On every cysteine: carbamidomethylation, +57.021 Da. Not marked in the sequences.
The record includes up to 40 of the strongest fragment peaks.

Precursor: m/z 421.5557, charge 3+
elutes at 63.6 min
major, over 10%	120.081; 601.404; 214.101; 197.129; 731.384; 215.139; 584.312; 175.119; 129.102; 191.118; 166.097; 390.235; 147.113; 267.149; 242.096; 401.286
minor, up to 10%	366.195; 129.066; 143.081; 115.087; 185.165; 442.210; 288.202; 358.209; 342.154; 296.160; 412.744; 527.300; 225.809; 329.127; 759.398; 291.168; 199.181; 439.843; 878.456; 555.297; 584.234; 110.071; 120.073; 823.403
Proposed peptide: EIAAFFGHVGSK 99%
Mods: none
Molecular formula: C59H87N15O16
Calculated monoisotopic mass: 1261.6455 Da
Backbone bonds with an ion: 7 of 11
Precursor neutral mass: 1261.645 Da
Order not fixed by the main ion series: E1-A4, G10-S11
Annotation: 110.071: imm H, 115.087: int AA-CO, 120.081: imm F, 129.102: y1-H2O, 143.081: int AA, 147.113: y1, 215.139: a2, 291.168: y3, 296.160: b3-H2O, 342.154: int FGH, 366.195: y7++, 390.235: y4, 527.300: y5, 584.312: y6, 731.384: y7, 878.456: y8

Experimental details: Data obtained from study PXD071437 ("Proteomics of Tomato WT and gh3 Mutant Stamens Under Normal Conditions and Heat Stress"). The sample was sourced from Solanum lycopersicum. Stamens ground, lysed in SDT buffer, FASP tryptic digestion, nano-UPLC coupled to Q Exactive Plus orbitrap mass spectrometer. Proteolysis was carried out with trypsin.